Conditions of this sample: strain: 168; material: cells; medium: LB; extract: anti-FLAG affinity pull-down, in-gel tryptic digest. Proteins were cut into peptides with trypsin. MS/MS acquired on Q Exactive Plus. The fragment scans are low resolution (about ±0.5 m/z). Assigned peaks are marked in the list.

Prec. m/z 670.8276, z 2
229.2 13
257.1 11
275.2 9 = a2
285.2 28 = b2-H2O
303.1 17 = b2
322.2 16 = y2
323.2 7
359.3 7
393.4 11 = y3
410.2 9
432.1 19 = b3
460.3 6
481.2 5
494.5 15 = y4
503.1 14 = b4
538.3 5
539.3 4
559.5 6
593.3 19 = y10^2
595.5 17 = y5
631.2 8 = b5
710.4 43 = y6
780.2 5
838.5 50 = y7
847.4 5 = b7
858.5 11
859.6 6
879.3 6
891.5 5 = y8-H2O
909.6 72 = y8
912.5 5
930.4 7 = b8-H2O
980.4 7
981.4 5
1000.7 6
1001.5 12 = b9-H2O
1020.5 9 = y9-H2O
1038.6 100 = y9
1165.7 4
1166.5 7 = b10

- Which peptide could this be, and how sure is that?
  [+42.0106]-LFEAQDTTAFR (85%)

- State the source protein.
  Putative ribosomal RNA large subunit methyltransferase YwbD (ywbD, P39587), residues 93 to 103.

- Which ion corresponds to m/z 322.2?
  Peak at m/z 322.2, assigned y2: the last 2 residues (FR), charge 1+.

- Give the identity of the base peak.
  m/z 1038.6 is due to y9, that is, the last 9 residues (EAQDTTAFR), charge 1+.